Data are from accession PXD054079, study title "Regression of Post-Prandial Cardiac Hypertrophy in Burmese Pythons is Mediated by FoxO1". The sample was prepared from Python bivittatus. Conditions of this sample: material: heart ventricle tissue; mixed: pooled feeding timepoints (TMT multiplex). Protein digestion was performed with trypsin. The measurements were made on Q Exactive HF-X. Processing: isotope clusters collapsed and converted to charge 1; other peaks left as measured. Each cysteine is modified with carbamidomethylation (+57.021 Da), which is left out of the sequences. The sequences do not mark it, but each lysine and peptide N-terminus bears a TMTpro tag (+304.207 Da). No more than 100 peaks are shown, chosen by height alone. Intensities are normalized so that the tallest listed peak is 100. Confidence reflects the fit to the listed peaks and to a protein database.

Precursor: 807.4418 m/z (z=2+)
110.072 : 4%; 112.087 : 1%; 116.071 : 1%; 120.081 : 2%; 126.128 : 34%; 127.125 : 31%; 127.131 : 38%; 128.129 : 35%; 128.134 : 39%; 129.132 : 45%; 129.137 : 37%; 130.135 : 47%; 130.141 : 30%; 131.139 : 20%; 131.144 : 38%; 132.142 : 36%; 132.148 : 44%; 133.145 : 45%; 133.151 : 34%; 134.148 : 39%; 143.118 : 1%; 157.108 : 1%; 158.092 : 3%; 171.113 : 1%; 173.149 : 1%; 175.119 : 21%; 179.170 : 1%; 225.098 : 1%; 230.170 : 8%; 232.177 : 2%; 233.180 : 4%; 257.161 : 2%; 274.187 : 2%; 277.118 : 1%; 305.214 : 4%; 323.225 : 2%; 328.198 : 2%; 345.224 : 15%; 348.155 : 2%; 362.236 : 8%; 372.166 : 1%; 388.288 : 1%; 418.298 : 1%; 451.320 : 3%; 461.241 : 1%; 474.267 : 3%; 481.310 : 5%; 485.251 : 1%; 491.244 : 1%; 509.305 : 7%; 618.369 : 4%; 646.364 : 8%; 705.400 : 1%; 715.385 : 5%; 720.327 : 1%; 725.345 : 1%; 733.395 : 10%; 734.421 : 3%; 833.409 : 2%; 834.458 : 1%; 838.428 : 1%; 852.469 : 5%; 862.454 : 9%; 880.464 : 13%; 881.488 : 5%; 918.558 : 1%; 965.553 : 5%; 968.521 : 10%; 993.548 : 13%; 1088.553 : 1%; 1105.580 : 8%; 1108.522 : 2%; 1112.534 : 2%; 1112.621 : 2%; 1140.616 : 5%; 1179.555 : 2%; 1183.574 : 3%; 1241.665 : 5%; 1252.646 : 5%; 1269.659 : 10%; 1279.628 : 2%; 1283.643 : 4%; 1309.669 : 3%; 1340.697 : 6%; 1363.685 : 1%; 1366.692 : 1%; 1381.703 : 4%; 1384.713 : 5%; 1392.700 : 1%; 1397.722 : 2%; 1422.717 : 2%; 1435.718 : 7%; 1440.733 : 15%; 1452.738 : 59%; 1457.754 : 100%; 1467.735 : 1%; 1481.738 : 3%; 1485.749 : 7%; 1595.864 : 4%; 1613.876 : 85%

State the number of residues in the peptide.
It contains 11 residues.

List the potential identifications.
GFHSFIFEAVR (0.99)

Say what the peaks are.
y1 = 175.119, y2 = 274.187, y3 = 345.224, y4 = 474.267, y6 = 734.421, y7 = 881.488, y8 = 968.521, y9 = 1105.580, y10 = 1252.646, b1 = 362.236, b2 = 509.305, b3 = 646.364, b4 = 733.395, b5 = 880.464, b6 = 993.548, b7 = 1140.616, b8 = 1269.659, b9 = 1340.697, y1-18 = 157.108, y1-17 = 158.092, y2-17 = 257.161, y3-17 = 328.198, y9-17 = 1088.553, b4-18 = 715.385, b5-18 = 862.454, a2 = 481.310, a3 = 618.369, a4 = 705.400, a5 = 852.469, a6 = 965.553, a7 = 1112.621, a8 = 1241.665, p = 1613.876, int FEA = 348.155, int FHS = 372.166, int IFEA = 461.241, int HSFI = 485.251, imm. H = 110.072, imm. R-17 = 112.087, imm. F = 120.081, cleaved tag = 305.214, reporter ion = 126.128, reporter ion = 127.125, reporter ion = 127.131, reporter ion = 128.129, reporter ion = 128.134, reporter ion = 129.132, reporter ion = 129.137, reporter ion = 130.135, reporter ion = 130.141, reporter ion = 131.139, reporter ion = 131.144, reporter ion = 132.142, reporter ion = 132.148, reporter ion = 133.145, reporter ion = 133.151, reporter ion = 134.148

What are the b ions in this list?
b1, b2, b3, b4, b5, b6, b7, b8 and b9.

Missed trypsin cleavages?
Count: 0.

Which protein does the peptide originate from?
Myotilin isoform X1 (MYOT, A0A9F2NW81), residues 323 to 333.

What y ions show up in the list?
y1, y2, y3, y4, y6, y7, y8, y9 and y10.